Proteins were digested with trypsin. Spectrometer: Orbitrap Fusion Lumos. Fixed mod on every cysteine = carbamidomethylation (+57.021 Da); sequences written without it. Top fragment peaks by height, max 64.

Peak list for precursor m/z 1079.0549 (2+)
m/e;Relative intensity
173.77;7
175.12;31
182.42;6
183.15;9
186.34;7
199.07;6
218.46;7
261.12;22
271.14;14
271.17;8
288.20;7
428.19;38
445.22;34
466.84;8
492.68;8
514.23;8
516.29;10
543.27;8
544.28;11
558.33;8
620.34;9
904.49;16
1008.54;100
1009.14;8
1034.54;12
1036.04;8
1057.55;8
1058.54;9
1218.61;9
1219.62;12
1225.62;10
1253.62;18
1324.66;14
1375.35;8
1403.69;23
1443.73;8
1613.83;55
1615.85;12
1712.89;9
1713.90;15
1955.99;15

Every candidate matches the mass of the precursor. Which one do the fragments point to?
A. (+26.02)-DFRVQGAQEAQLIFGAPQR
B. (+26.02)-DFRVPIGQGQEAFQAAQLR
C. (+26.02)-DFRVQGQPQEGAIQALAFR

B, sequence (+26.02)-DFRVPIGQGQEAFQAAQLR. How many b and y ions does each candidate match? 6 for A, 13 for B and 6 for C.

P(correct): 90%
Ions assigned: 175.12 -> y1; 261.12 -> a2; 271.14 -> int QAA; 271.17 -> y2-NH3; 288.20 -> y2; 428.19 -> b3-NH3; 445.22 -> b3; 516.29 -> a4; 544.28 -> b4; 558.33 -> y5; 904.49 -> y8; 1008.54 -> y18++; 1218.61 -> y11; 1219.62 -> y11 M+1; 1225.62 -> a11; 1253.62 -> b11; 1324.66 -> b12; 1403.69 -> y13; 1613.83 -> y15; 1712.89 -> y16; 1713.90 -> y16 M+1